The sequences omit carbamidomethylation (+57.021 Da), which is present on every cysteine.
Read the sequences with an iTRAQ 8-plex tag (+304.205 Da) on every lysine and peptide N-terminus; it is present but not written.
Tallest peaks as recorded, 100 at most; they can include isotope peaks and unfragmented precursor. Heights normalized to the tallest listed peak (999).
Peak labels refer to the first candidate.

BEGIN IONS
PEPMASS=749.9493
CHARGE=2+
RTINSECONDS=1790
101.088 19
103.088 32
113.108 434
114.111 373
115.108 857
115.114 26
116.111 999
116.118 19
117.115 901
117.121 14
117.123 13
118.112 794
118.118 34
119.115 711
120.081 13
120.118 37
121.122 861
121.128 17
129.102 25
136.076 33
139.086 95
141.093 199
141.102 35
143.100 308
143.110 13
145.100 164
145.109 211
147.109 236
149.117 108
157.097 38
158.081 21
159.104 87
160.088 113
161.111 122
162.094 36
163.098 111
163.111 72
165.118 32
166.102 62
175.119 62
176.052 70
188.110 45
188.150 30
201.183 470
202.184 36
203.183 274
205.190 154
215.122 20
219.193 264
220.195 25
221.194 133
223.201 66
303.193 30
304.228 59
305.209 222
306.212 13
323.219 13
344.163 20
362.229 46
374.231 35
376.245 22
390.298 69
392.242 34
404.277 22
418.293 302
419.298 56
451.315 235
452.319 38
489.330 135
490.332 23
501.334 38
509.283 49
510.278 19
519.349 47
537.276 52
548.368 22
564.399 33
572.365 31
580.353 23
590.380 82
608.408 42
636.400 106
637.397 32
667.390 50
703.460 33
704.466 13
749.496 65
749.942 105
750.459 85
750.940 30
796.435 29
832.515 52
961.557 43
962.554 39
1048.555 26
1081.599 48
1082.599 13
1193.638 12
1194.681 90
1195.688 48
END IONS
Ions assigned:
y1	451.315
y2	580.353
y3	667.390
y4	796.435
y7	1081.599
b1	418.293
b2	519.349
b3	590.380
b4	703.460
b5	832.515
b2-H2O	501.334
b3-H2O	572.365
a1	390.298
prec 2+	749.942
reporter ion	113.108
reporter ion	114.111
reporter ion	115.108
reporter ion	115.114
reporter ion	116.111
reporter ion	116.118
reporter ion	117.115
reporter ion	117.121
reporter ion	118.112
reporter ion	118.118
reporter ion	119.115
reporter ion	120.118
reporter ion	121.122
b1 M+1	419.298
y1 M+1	452.319
b4 M+1	704.466
y7 M+1	1082.599
Rank 1: LTALESEK, 0.99
PTMs: only the fixed ones
Calculated mass: 1497.8864 Da
Bond coverage: 7 of 7
Organism: Microcystis aeruginosa
Order not fixed by the main ion series: none

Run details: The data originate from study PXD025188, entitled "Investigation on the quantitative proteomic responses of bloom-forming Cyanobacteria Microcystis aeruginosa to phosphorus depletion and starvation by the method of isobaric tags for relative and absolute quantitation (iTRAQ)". This sample is of Microcystis aeruginosa origin. Proteolysis was carried out with trypsin. Fragmentation: HCD; instrument: Q Exactive HF.